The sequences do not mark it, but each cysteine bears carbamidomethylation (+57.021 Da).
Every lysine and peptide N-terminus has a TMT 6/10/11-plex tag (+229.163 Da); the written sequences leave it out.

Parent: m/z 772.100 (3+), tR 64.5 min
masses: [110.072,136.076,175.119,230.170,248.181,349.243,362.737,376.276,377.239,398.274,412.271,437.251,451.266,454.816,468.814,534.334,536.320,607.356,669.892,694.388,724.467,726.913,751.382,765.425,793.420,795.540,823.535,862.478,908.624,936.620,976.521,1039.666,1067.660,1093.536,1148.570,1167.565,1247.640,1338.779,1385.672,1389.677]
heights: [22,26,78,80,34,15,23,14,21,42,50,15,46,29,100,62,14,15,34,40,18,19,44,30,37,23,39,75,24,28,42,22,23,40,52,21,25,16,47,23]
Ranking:
* RPGLAVIMVGDNPASAVYVR (confident, 99%)
Theoretical neutral mass: 2313.2830 Da | Bond coverage: 13 of 19 | Measured neutral mass: 2313.278 Da | Residues the ladder does not order: R1-A5, G10-D11, Y18-V19
Peak identities:
- 175.12: y1+ +R
- 437.25: y3+ +YV
- 536.32: y4+ +V
- 607.36: y5+ +A
- 694.39: y6+ +S
- 765.43: y7+ +A
- 862.48: y8+ +P
- 976.52: y9+ +N
- 1148.57: y11+ +GD
- 1247.64: y12+ +V
- 724.47: b5+
- 362.74: b5++
- 823.54: b6+ +V
- 412.27: b6++
- 936.62: b7+ +I
- 468.81: b7++
- 1067.66: b8+ +M
- 534.33: b8++
- 1338.78: b11+ +VGD
- 669.89: b11++
- 726.91: b12++ +N
- 795.54: a6+
- 908.62: a7+
- 1039.67: a8+
- 136.08: immonium Y
- 230.17: whole tag
Probably mixed in: FATSDLNDLYR (2+), giving y3+ 451.27, b5+ 751.38, y6+ 793.42, b8+ 1093.54, y10+ 1167.57

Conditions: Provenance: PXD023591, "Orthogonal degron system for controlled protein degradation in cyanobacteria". Sample organism: Synechococcus elongatus PCC 7942 = FACHB-805. Conditions of this sample: strain: PCC 7942; method: TMT labelling, nanoLC-MS/MS Q Exactive HF-X, HCD DDA; mixed conditions: uninduced, 2 h induced, 4 h induced degron system (3 replicates each). For digestion, trypsin was used.